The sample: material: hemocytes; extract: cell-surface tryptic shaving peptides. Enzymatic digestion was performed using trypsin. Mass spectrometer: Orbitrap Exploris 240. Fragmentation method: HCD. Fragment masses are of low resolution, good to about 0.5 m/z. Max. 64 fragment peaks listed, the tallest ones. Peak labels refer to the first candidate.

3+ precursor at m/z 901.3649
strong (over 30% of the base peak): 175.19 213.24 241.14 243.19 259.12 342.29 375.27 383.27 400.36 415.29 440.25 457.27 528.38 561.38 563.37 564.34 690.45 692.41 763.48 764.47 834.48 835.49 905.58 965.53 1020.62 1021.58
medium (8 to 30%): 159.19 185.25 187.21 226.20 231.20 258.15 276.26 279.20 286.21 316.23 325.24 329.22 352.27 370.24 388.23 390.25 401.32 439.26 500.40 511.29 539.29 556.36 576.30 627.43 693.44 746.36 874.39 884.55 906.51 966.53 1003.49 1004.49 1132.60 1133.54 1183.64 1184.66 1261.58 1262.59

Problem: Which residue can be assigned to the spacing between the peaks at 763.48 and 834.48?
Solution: Taking the difference yields 71.00, in agreement with alanine (A), residue mass 71.04.

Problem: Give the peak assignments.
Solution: 175.19 y1+, 258.15 b2+, 286.21 y2-NH3+, 400.36 y3+, 401.32 y3+ 13C, 563.37 y4+, 564.34 y4+ 13C, 692.41 y5+, 693.44 y5+ 13C, 746.36 y6-NH3+, 763.48 y6+, 764.47 y6+ 13C, 834.48 y7+, 835.49 y7+ 13C, 874.39 b8+, 905.58 y8+, 906.51 y8+ 13C, 1003.49 b9+, 1020.62 y9+, 1021.58 y9+ 13C, 1132.60 b10+, 1133.54 b10+ 13C, 1183.64 y10+, 1184.66 y10+ 13C, 1261.58 b11+, 1262.59 b11+ 13C

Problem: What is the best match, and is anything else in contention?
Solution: {"KEGADDEEEEEEEYDAAAEYPQR": 0.99}

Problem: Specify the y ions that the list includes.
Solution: y1, y3, y4, y5, y6, y7, y8, y9 and y10.

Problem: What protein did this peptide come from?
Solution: Plasminogen activator inhibitor 1 RNA-binding protein isoform X1 (409410, A0A7M7R632), residues 312 to 334.

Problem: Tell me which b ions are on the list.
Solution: b2, b8, b9, b10 and b11.